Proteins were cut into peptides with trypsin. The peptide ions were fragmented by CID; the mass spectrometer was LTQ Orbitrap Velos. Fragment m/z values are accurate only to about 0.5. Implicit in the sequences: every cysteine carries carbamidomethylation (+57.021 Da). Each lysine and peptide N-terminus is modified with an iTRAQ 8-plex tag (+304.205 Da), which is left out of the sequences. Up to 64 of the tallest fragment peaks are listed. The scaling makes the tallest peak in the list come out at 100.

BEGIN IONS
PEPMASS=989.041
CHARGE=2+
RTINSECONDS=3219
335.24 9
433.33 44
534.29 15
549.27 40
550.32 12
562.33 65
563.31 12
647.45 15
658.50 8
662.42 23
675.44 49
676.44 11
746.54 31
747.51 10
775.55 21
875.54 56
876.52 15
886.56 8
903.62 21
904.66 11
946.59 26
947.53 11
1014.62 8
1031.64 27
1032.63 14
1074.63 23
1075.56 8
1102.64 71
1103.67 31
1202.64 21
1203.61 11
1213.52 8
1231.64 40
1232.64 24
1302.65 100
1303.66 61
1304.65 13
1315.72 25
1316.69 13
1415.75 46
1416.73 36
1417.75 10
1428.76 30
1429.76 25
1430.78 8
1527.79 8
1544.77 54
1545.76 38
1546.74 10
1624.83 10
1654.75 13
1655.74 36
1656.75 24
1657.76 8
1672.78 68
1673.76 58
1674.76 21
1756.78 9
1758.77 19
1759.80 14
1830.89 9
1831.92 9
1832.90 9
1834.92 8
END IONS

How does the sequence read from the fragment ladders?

For precursor m/z 989.041 and charge 2+: neutral mass 1976.067 Da.

y ladder (C-terminus first), start = water + proton (19.018):
y2 335.24: +316.22 = a gap (could be C(+57.02) + R, in either order)
y4 549.27: +214.03 = a gap (could be D + V, or L/I + T, in either order)
y5 662.42: +113.15 = L/I
y6 775.55: +113.13 = L/I
y7 903.62: +128.07 = Q
y8 1031.64: +128.02 = Q
y9 1102.64: +71.00 = A
y10 1231.64: +129.00 = E
y11 1302.65: +71.01 = A
y12 1415.75: +113.10 = L/I
y13 1544.77: +129.02 = E
Interval from the last y ion to the full peptide (MH+): 432.30 = Q with the terminal +304.21

b ions in order from the N-terminus, measured from a proton (1.007):
b1 433.33: +432.32 = Q with the terminal +304.21
b2 562.33: +129.00 = E
b3 675.44: +113.11 = L/I
b4 746.54: +71.10 = A
b5 875.54: +129.00 = E
b6 946.59: +71.05 = A
b7 1074.63: +128.04 = Q
b8 1202.64: +128.01 = Q
b9 1315.72: +113.08 = L/I
b10 1428.76: +113.04 = L/I

That gives QELAEAQQLL[gap 214.03][gap 316.22]; these steps do not settle the rest. Each L may be isoleucine.

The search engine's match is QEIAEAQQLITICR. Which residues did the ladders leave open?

214.03 = TI (calculated 214.132)
316.22 = C(+57.02)R (calculated 316.132)
Peptide mass: 1976.067 Da (calculated).

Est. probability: 99%
Fragment ions: y2 at 335.24, y4 at 549.27, y5 at 662.42, y6 at 775.55, y7 at 903.62, y8 at 1031.64, y9 at 1102.64, y10 at 1231.64, y11 at 1302.65, y12 at 1415.75, y13 at 1544.77, b1 at 433.33, b2 at 562.33, b3 at 675.44, b4 at 746.54, b5 at 875.54, b6 at 946.59, b7 at 1074.63, b8 at 1202.64, b9 at 1315.72, b10 at 1428.76, y7-NH3 at 886.56, y8-NH3 at 1014.62, y10-H2O at 1213.52, y13-NH3 at 1527.79, b3-NH3 at 658.50, b12-H2O at 1624.83, a2 at 534.29, a3 at 647.45, y4 iso1 at 550.32, b2 iso1 at 563.31, b3 iso1 at 676.44, b4 iso1 at 747.51, b5 iso1 at 876.52, y7 iso1 at 904.66, b6 iso1 at 947.53, y8 iso1 at 1032.63, b7 iso1 at 1075.56, y9 iso1 at 1103.67, b8 iso1 at 1203.61, y10 iso1 at 1232.64, y11 iso1 at 1303.66, b9 iso1 at 1316.69, y12 iso1 at 1416.73, b10 iso1 at 1429.76, y13 iso1 at 1545.76